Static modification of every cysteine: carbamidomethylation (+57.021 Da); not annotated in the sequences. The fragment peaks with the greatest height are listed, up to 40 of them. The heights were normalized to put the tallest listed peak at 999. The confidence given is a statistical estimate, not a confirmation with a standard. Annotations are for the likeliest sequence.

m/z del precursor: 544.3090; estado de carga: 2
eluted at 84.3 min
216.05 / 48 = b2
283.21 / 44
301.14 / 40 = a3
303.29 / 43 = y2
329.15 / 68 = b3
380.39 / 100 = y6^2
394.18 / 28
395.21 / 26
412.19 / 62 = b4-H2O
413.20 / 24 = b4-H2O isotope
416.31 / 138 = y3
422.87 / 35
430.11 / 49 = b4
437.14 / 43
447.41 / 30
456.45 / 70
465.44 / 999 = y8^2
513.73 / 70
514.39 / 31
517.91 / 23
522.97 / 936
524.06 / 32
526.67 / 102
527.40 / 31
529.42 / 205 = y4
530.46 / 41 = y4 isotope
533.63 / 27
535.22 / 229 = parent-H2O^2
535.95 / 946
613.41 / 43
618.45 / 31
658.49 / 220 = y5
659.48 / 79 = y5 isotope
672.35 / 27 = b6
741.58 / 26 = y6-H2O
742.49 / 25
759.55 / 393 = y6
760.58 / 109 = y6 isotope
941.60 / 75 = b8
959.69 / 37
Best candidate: [Carbamyl]-DGLTEILRK (prob. 85%)
Formula: C46H82N14O16
Theoretical neutral mass: 1086.6033 Da
Matched intensity: 53%
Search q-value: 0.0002
Protein match: Uncharacterized protein YloU (yloU, O34318)
Neutral mass: 1086.603 Da
Residues the ladder does not order: none

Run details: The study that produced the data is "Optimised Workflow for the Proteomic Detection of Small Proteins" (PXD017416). Origin (species): Bacillus subtilis subsp. subtilis str. 168. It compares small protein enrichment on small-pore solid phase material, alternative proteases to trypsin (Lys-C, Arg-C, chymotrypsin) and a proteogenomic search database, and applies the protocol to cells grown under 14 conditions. Sample details: strain: 168 trp+; material: cells; extract: Lys-C digest; method: LTQ Orbitrap Elite, CID. The proteins had been digested by trypsin. Fragmentation = CID. Fragment m/z values are accurate only to about 0.5.